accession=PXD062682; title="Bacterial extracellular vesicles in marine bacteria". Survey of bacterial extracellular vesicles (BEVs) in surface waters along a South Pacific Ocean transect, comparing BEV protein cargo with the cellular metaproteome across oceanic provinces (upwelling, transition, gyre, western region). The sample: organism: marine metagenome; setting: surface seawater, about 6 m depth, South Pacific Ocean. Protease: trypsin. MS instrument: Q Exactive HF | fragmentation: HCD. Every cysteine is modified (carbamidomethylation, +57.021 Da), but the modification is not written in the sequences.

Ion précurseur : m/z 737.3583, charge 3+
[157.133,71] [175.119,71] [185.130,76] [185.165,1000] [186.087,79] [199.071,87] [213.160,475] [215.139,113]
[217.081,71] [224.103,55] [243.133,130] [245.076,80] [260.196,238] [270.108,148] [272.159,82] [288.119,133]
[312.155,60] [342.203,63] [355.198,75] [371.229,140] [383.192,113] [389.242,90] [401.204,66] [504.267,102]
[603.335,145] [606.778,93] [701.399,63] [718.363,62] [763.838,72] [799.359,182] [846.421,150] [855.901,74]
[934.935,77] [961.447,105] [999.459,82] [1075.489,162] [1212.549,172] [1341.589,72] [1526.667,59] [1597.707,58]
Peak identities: y2 +LK = 260.196; y3 +E = 389.242; y4 +D = 504.267; y5 +V = 603.335; y6 +D = 718.363; y8 +GA = 846.421; y16²⁺ = 855.901; y18²⁺ +SA = 934.935; y19²⁺ +E = 999.459; b2 +VL = 213.160; b3 +E = 342.203; y3-H2O = 371.229; a2 = 185.165; int AN = 186.087; int ES-H2O = 199.071; int LE-CO = 215.139; int ES = 217.081; int LE = 243.133; int DE = 245.076; int ESA-H2O = 270.108; int ESA = 288.119; int LESA = 401.204
Best hit: VLESAVANAEHNEGADVDELK, high
PTMs: none; Calculated monoisotopic mass: 2209.0499 Da; Precursor error: +1.4 ppm; Cleavages seen: 9 of 20; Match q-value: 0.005; Residues whose order the peaks leave open: V1-L2, S4-A5, V6-E13, G14-A15, L20-K21